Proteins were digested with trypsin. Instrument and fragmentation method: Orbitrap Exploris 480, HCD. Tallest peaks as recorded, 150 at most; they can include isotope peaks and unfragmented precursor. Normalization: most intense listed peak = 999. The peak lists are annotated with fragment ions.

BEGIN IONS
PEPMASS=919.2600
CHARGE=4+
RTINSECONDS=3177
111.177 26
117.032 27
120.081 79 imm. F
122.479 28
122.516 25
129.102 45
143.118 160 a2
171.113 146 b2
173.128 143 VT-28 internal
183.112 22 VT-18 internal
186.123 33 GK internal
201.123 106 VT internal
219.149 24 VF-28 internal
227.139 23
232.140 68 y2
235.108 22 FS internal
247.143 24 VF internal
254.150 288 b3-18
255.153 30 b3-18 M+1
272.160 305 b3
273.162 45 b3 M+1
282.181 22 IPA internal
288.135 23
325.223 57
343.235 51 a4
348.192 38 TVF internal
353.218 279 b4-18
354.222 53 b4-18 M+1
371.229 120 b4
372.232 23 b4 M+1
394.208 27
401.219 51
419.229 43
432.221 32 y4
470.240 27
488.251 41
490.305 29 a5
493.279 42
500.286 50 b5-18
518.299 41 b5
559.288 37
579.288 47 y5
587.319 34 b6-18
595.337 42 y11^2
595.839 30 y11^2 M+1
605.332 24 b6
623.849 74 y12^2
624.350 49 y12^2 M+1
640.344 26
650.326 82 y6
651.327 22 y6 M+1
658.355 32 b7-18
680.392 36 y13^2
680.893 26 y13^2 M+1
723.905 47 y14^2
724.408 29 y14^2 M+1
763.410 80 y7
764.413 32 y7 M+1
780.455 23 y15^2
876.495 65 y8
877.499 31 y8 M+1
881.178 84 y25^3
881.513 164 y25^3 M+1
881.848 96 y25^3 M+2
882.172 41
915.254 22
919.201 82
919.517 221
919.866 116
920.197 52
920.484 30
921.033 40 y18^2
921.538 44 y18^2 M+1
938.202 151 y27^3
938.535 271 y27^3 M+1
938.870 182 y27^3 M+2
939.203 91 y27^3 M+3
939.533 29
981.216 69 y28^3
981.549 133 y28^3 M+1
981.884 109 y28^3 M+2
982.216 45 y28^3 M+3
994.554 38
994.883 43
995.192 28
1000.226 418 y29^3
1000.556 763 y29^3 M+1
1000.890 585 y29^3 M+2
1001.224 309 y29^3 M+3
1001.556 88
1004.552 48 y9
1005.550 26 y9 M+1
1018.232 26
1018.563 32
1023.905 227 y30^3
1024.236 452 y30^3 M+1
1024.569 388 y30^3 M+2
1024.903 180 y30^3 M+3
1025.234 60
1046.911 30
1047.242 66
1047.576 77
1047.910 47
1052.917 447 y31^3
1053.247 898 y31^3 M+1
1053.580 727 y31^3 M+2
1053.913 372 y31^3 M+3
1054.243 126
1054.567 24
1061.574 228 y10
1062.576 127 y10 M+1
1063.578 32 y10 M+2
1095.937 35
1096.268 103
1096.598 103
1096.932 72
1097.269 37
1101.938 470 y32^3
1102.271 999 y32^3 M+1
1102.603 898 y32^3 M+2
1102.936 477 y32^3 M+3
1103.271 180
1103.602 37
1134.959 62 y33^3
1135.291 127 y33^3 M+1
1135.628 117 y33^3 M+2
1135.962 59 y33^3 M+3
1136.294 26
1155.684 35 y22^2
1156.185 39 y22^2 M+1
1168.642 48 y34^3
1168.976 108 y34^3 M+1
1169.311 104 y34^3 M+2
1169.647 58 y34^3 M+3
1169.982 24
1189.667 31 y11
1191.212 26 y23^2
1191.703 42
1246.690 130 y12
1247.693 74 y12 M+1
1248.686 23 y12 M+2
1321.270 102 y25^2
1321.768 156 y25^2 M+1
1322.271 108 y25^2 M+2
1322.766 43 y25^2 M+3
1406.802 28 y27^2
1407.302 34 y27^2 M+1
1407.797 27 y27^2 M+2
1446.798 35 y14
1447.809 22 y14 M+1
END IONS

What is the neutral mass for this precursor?
3673.011 Da, calculated as (m/z − 1.00728) × 4.

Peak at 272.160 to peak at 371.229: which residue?
The residue matching the gap of 99.069 is valine (V), residue mass 99.068.

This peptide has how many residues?
Length: 36 residues.

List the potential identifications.
AVTVFSAGEGNPYASIRIPALLSIGKGQLLAFAEGR [confident, 99%]

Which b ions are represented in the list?
b2, b3, b4, b5 and b6.

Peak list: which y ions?
y2, y4, y5, y6, y7, y8, y9, y10, y11, y12, y13, y14, y15, y18, y22, y23, y25, y27, y28, y29, y30, y31, y32, y33 and y34.

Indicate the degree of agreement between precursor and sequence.
The calculated m/z comes out at 919.2571, for an error of +3.2 ppm.